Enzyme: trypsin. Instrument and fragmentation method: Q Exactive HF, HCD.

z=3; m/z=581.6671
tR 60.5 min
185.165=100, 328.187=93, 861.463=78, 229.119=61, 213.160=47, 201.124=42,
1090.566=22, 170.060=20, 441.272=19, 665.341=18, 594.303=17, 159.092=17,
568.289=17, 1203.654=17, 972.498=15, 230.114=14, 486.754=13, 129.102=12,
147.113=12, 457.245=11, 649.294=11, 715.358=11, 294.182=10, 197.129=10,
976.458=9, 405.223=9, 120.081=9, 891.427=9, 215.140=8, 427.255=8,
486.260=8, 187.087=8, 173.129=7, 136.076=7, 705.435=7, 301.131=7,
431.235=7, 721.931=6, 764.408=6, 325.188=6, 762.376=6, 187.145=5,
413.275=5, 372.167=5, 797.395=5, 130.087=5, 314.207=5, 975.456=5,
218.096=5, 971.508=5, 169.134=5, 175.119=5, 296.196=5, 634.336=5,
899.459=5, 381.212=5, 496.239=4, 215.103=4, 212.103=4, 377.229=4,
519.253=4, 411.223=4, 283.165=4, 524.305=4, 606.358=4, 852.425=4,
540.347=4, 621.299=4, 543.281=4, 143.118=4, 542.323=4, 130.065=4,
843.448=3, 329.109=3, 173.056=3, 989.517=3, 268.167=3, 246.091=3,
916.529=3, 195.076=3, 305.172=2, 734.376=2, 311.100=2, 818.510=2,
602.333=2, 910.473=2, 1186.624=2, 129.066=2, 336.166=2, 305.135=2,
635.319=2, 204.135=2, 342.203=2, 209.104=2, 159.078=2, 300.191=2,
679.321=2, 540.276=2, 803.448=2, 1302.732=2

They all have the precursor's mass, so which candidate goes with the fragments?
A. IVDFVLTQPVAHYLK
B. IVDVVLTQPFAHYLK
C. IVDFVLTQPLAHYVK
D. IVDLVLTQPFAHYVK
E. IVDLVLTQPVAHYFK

Candidate E. The matched b and y ions number 4 for A, 4 for B, 4 for C, 13 for D and 16 for E.

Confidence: secure, 99%
What each peak is: 147.113 is y1, 294.182 is y2, 457.245 is y3, 594.303 is y4, 665.341 is y5, 764.408 is y6, 861.463 is y7, 431.235 is y7++, 989.517 is y8, 1090.566 is y9, 1203.654 is y10, 602.333 is y10++, 1302.732 is y11, 213.160 is b2, 328.187 is b3, 441.272 is b4, 129.102 is y1-H2O, 130.087 is y1-NH3, 972.498 is y8-NH3, 486.754 is y8-NH3++, 1186.624 is y10-NH3, 185.165 is a2, 300.191 is a3, 413.275 is a4, 169.134 is internal PV-CO, 187.145 is internal LT-CO, 197.129 is internal PV, 201.124 is internal DL-CO, 209.104 is internal AH, 212.103 is internal TQ-H2O, 215.103 is internal VD, 215.140 is internal LT, 229.119 is internal DL, 230.114 is internal TQ, 268.167 is internal PVA, 296.196 is internal VLT-H2O, 301.131 is internal HY, 314.207 is internal VLT, 325.188 is internal QPV, 372.167 is internal AHY, 405.223 is internal PVAH, 427.255 is internal VDLV, 568.289 is internal PVAHY, 715.358 is internal PVAHYF, 120.081 is immonium F, 136.076 is immonium Y